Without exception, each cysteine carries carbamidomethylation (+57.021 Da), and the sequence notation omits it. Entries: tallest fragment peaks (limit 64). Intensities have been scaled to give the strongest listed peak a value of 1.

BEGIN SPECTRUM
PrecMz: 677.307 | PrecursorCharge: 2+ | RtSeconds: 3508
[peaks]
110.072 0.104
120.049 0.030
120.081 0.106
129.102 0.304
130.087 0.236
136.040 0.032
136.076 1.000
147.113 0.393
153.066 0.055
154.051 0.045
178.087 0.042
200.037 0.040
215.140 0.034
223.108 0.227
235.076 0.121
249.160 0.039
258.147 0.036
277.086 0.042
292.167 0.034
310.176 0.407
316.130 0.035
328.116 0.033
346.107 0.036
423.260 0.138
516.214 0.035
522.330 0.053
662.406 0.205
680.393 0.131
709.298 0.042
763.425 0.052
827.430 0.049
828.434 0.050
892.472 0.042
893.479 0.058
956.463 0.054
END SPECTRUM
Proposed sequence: YSM[Oxidation]EM[Oxidation]SAVIYK
ID confidence: 99%
Other possibilities: n/a
Mods: oxidation on M3 and oxidation on M5
Intensity explained: 76%
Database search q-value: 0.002
Neutral mass: 1352.599 Da
What each peak is: 129.102: y_1-H2O, 130.087: y_1-NH3, 136.076: imm(Y), 147.113: y_1, 223.108: a_2, 235.076: internal SM[Oxidation], 258.147: internal SAV, 277.086: internal M[Oxidation]E, 292.167: y_2-H2O, 310.176: y_2, 423.260: y_3, 522.330: y_4, 680.393: y_6, 827.430: y_7, 828.434: y_7 iso1, 892.472: y_8-CH4SO, 956.463: y_8

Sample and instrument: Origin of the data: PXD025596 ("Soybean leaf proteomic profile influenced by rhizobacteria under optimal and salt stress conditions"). The analysed material came from Glycine max. Protease: trypsin. What were the spectra measured on? Q Exactive HF.